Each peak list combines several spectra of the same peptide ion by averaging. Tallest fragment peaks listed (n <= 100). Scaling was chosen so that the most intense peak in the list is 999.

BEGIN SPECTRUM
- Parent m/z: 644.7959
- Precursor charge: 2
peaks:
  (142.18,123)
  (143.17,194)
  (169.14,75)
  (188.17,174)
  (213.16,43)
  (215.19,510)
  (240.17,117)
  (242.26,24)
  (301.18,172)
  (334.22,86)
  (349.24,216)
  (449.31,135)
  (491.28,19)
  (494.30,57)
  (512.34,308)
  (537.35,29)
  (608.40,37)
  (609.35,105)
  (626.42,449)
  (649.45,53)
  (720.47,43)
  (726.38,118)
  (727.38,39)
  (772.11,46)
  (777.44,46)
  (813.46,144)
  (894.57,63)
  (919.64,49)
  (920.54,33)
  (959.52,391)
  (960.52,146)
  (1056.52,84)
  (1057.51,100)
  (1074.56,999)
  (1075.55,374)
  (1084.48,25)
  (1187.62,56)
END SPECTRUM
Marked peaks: 349.24: y3 | 512.34: y4 | 626.42: y5 | 959.52: y7 | 1074.56: y8 | 1187.62: y9 | 215.19: b2 | 777.44: b6 | 494.30: y4-H2O | 608.40: y5-H2O | 609.35: y5-NH3 | 1056.52: y8-H2O | 1057.51: y8-NH3 | 449.31: a4 | 960.52: y7+i | 1075.55: y8+i
Best hit: TLDFWNYDSK
Certainty: firm, 99%
Modified residues: none | Matched intensity: 71% | Order taken from the database: F4-W5, D8-K10

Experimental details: In terms of species, the sample is from Zea mays. Fragmentation by HCD. Fragment m/z values are accurate only to about 0.5.